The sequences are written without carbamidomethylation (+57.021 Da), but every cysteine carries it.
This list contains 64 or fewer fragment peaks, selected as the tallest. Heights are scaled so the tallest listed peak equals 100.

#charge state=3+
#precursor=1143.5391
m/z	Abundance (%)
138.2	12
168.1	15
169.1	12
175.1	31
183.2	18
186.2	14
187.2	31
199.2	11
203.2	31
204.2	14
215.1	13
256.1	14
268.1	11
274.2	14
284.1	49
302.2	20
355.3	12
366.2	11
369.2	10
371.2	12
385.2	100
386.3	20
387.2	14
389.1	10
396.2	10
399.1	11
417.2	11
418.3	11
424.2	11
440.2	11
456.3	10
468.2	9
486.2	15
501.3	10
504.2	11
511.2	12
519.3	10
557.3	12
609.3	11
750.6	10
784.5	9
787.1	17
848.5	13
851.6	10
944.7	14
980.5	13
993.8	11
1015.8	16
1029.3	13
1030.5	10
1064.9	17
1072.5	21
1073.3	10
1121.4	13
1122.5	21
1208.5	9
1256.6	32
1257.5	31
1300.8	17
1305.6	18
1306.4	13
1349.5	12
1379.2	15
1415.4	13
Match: no confident match
Neutral mass: 3427.595 Da

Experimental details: The specimen is from Homo sapiens. Sample conditions: material: fresh frozen brain tissue; clinical group: normal brain. Acquired on Orbitrap Fusion Lumos. Expect fragment mass errors of up to 0.5 m/z.